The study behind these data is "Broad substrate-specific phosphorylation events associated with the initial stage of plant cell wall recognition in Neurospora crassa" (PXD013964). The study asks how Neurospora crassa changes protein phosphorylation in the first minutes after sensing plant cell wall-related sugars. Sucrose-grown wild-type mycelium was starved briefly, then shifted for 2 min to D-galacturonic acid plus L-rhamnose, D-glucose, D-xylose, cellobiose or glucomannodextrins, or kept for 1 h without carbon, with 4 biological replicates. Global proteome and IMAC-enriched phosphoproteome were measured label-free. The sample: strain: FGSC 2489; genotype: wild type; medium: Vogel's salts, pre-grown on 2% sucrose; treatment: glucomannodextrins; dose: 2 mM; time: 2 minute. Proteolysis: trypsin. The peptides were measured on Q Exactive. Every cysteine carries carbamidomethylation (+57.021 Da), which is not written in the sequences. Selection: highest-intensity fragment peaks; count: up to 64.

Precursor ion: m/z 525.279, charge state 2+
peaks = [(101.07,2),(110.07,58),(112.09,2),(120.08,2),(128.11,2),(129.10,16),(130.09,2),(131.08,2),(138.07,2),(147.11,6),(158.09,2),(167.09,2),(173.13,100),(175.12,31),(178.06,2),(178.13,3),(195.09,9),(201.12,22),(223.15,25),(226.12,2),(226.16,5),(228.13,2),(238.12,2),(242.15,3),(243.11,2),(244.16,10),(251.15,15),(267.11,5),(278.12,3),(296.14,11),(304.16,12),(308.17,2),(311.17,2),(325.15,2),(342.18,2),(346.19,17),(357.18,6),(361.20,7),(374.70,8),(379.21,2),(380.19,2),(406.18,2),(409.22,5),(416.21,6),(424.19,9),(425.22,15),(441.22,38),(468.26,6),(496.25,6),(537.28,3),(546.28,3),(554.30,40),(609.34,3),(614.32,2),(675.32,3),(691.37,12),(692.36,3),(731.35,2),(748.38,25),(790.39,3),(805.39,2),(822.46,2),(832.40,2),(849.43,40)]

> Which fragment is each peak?
175.12 y1+
304.16 y2+
441.22 y3+
554.30 y4+
691.37 y5+
346.19 y5++
748.38 y6+
374.70 y6++
849.43 y7+
425.22 y7++
201.12 b2+
496.25 b5+
609.34 b6+
158.09 y1-NH3+
424.19 y3-NH3+
537.28 y4-NH3+
731.35 y6-NH3+
832.40 y7-NH3+
416.21 y7-H2O++
173.13 a2+
468.26 a5+
167.09 GH-CO internal
195.09 GH internal
223.15 HI-CO internal
251.15 HI internal
267.11 HE internal
278.12 TGH-H2O internal
296.14 TGH internal
308.17 GHI internal
380.19 IHE internal
409.22 LTGH internal
110.07 immonium H
112.09 immonium R-NH3

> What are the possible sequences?
  SLTGHIHER (0.99)

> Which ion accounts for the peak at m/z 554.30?
m/z 554.30 is labelled y4+, which refers to the last 4 residues (IHER), charge 1+.

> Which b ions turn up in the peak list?
b2, b5 and b6.

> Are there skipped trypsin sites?
Missed cleavages: none.